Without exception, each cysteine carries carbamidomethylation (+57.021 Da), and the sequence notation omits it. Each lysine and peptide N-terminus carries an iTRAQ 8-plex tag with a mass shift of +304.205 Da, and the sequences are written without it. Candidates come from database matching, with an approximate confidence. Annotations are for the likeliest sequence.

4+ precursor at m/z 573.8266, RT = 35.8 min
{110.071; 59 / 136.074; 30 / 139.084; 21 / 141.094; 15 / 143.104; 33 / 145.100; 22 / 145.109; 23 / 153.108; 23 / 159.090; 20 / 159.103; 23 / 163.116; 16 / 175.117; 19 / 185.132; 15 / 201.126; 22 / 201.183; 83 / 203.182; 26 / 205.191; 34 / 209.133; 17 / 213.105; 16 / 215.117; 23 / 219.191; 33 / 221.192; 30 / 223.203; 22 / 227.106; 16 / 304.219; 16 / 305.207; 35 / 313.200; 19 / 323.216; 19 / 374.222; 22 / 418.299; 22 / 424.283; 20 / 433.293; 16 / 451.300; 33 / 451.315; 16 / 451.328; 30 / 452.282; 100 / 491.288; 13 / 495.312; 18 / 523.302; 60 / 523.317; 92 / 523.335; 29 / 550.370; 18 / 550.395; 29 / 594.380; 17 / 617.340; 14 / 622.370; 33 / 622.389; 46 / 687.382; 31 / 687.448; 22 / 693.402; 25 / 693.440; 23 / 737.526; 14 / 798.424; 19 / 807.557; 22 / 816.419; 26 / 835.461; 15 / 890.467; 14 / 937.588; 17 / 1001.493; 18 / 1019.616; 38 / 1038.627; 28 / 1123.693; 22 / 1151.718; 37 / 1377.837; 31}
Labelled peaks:
175.117  y1 +R
374.222  y3 +AQ
687.382  y6 +AEL
816.419  y7 +E
737.526  b1 +K
937.588  b3 +AE
1038.627  b4 +T
1151.718  b5 +L
1377.837  b7 +PE
798.424  y7-H2O
Candidate sequences:
1) KAETLPEVEAELAQR (0.90)
Molecular formula: C86[13C]14H170N26[15N]2O32; Matched intensity: 14%; Measured neutral mass: 2291.277 Da

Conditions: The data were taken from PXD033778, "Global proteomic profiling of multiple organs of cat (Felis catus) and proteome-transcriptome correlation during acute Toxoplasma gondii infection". Taxon: Felis catus. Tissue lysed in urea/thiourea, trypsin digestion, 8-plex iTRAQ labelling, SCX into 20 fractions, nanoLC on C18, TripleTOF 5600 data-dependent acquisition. The sample: time: 7 days post-infection. Protease: trypsin. Instrument: TripleTOF 5600.